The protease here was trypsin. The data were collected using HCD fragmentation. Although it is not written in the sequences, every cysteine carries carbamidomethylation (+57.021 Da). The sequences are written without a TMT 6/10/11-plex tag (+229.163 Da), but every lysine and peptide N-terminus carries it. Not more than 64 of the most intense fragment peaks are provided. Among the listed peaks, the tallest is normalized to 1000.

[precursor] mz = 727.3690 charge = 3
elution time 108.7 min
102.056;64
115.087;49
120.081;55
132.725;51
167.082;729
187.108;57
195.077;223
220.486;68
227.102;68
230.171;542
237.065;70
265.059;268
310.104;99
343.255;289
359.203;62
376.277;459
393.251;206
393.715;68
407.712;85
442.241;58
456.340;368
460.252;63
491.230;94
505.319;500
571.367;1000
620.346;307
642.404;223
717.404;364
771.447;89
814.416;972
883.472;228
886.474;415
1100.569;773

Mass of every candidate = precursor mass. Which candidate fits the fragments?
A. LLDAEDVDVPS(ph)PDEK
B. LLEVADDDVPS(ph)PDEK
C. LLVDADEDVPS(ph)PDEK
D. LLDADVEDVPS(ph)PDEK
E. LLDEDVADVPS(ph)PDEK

Choice A, LLDAEDVDVPS(ph)PDEK.

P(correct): 99%
Fragment annotation: E immonium 102.056, whole tag 230.171, internal PS(ph)-CO 237.065, internal PS(ph) 265.059, b1 343.255, y4++ 359.203, y1 376.277, y5-H3PO4++ 393.715, y6-H3PO4++ 442.241, b2 456.340, y6++ 491.230, y2 505.319, b3 571.367, y3 620.346, b4 642.404, y4 717.404, b5 771.447, y6-H3PO4 883.472, b6 886.474, b8 1100.569